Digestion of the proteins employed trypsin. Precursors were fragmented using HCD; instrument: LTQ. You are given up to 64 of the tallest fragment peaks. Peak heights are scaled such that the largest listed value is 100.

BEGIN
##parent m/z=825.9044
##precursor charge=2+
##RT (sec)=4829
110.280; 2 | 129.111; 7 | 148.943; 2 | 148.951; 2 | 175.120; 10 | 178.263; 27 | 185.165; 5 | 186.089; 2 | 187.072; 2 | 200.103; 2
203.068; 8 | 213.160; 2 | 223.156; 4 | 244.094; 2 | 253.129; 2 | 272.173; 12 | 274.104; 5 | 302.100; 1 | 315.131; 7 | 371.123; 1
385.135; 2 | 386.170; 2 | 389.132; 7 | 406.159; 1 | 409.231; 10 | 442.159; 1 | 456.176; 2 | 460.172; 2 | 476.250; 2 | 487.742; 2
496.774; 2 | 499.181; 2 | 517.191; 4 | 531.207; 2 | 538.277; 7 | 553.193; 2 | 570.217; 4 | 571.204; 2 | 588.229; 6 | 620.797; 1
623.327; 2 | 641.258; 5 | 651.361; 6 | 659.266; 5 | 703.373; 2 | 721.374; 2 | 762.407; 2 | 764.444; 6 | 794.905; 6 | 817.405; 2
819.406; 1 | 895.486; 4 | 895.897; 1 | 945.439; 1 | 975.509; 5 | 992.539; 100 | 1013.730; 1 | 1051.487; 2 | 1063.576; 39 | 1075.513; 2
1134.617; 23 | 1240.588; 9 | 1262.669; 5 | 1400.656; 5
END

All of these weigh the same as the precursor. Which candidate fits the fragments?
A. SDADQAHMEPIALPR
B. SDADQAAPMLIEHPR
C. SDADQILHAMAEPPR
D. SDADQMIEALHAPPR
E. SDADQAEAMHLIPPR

B, that is, SDADQAAPMLIEHPR.

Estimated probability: 99%
Annotation:
y1: 175.12
y2: 272.17
y3: 409.23
y4: 538.28
y5: 651.36
y6: 764.44
y7: 895.49
y8: 992.54
y8(2+): 496.77
y9: 1063.58
y10: 1134.62
y11: 1262.67
b2: 203.07
b3: 274.10
b4: 389.13
b5: 517.19
b6: 588.23
b7: 659.27
y8-NH3: 975.51
y11-NH3(2+): 623.33
b4-H2O: 371.12
b5-H2O: 499.18
b6-H2O: 570.22
b6-NH3: 571.20
b7-H2O: 641.26
int DA: 187.07
int QA: 200.10
int DQ: 244.09
int DAD: 302.10
int ADQ: 315.13
int ADQA: 386.17
int PMLIEH: 721.37